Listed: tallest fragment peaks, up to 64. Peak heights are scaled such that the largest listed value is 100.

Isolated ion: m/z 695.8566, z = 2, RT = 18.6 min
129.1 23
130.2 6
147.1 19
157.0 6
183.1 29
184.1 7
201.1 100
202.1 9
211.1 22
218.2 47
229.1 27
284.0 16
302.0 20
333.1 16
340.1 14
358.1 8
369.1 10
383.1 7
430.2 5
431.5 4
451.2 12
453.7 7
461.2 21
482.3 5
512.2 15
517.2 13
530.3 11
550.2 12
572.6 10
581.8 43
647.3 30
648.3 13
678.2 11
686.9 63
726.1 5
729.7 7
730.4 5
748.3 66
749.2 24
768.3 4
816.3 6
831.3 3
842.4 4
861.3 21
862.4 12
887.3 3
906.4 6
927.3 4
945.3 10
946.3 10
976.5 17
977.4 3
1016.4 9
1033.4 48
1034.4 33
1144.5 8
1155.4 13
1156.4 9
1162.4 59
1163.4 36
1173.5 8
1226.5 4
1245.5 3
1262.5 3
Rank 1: EVEGDITSVKDAK
Posterior probability: 0.99
PTMs: none; Theoretical neutral mass: 1389.6987 Da; Explained intensity: 77%; Bonds covered: 11 of 12; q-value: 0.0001; Residues the ladder does not order: E1-V2
Fragment ions:
m/z 201.1: a2
m/z 748.3: y7
m/z 686.9: prec-H2O++
m/z 1162.4: y11
m/z 1033.4: y10
m/z 218.2: y2
m/z 581.8: y11++
m/z 1163.4: y11 isotope
m/z 1034.4: y10 isotope
m/z 647.3: y6
m/z 229.1: b2
m/z 749.2: y7 isotope
m/z 211.1: b2-H2O
m/z 861.3: y8
m/z 461.2: y4
m/z 147.1: y1
m/z 976.5: y9
m/z 333.1: y3
m/z 512.2: b5-H2O
m/z 340.1: b3-H2O
m/z 1155.4: b11-H2O
m/z 648.3: y6 isotope
m/z 517.2: y10++
m/z 862.4: y8 isotope
m/z 530.3: b5
m/z 1156.4: b11-H2O isotope
m/z 1016.4: y10-NH3
m/z 1173.5: b11
m/z 1144.5: y11-H2O
m/z 358.1: b3
m/z 730.4: y7-H2O
m/z 726.1: b7-H2O
m/z 431.5: y8++
m/z 1226.5: b12-H2O
m/z 977.4: y9 isotope
m/z 831.3: b8

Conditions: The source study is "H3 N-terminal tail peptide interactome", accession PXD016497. The sample analysed here came from Xenopus laevis. Sample conditions: material: egg extract; extract: biotinylated H3.3 N-terminal tail peptide pull-down, streptavidin beads. For digestion, trypsin was used. Fragmentation: HCD; instrument: Orbitrap Fusion. Low-resolution MS/MS; allow 0.5 m/z on fragment masses.